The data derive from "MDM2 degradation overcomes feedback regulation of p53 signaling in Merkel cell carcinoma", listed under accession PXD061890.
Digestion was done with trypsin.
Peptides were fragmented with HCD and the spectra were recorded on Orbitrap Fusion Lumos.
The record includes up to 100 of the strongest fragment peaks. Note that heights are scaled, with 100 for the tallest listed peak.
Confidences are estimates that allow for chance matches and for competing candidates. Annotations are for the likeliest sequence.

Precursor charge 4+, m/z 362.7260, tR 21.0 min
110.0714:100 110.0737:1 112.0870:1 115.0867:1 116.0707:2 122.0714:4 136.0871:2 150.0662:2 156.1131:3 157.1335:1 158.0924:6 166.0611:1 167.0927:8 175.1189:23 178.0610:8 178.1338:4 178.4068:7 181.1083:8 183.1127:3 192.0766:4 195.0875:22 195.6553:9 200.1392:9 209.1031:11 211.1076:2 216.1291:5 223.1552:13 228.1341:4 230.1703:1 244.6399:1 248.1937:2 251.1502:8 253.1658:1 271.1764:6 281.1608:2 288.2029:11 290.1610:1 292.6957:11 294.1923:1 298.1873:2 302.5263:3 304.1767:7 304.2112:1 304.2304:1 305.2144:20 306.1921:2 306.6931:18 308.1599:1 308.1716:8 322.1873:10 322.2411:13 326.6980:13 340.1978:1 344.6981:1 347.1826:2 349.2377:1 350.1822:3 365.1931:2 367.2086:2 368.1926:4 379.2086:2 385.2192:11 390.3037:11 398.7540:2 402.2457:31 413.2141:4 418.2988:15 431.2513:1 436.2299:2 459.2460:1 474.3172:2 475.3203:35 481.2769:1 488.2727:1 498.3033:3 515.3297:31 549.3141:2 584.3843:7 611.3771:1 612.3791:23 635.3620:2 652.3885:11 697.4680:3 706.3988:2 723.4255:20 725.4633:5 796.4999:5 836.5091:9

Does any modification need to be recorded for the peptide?
Yes, it has a TMTpro tag on the N-terminus.

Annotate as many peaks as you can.
175.1189,y_1 +R
288.2029,y_2 +L
402.2457,y_3 +N
515.3297,y_4 +L
652.3885,y_5 +H
326.6980,y_5^2
723.4255,y_6 +A
836.5091,y_7 +I
418.2988,b_1 +(tmtpro)-I
475.3203,b_2 +G
612.3791,b_3 +H
306.6931,b_3^2
725.4633,b_4 +I
796.4999,b_5 +A
398.7540,b_5^2
158.0924,y_1-NH3
271.1764,y_2-NH3
385.2192,y_3-NH3
498.3033,y_4-NH3
635.3620,y_5-NH3
706.3988,y_6-NH3
390.3037,a_1
584.3843,a_3
697.4680,a_4
167.0927,GH-CO internal
181.1083,AH-CO internal
195.0875,GH internal
200.1392,LN-CO internal
209.1031,AH internal
223.1552,HI-CO internal
228.1341,LN internal
251.1502,HI internal
308.1716,GHI internal
322.1873,HIA internal
365.1931,HLN internal
379.2086,GHIA internal
436.2299,AHLN internal
459.2460,HIAH internal
110.0714,imm(H)
112.0870,imm(R-NH3)
305.2144,tag ion

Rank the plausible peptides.
1) (tmtpro)-IGHIAHLNLR, 0.99